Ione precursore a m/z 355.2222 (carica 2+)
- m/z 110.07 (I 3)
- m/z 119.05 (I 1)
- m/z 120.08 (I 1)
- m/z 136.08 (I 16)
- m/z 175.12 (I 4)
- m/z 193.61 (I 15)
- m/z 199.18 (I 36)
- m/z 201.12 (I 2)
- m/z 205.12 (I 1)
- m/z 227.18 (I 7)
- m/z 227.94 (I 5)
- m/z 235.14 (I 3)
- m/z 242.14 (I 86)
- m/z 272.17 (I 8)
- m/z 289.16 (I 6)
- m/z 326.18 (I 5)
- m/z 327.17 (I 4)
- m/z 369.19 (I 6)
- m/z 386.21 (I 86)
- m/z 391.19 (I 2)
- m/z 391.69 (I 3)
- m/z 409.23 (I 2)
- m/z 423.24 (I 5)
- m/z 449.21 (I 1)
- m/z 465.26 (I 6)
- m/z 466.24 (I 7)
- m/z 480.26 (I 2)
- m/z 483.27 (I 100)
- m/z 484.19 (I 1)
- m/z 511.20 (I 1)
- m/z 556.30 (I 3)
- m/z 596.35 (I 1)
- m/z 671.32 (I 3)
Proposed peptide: LLPPGGR (near certain, 99%)
Modified residues: none; Elemental formula: C32H56N10O8; Theoretical neutral mass: 708.4283 Da; Precursor neutral mass: 708.430 Da; Stretches of unproven order: none
Peak labels:
483.27	y5
242.14	y5^2
386.21	y4
199.18	a2
193.61	y4^2
227.18	b2
466.24	y5-NH3
289.16	y3
369.19	y4-NH3
175.12	y1
596.35	y6

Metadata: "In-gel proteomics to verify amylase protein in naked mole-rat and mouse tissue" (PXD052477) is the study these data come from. Organisms in this study: Mus musculus and Heterocephalus glaber. Conditions of this sample: extract: in-gel tryptic digest. Digest: trypsin. MS instrument: Orbitrap Exploris 480 | fragmentation: HCD.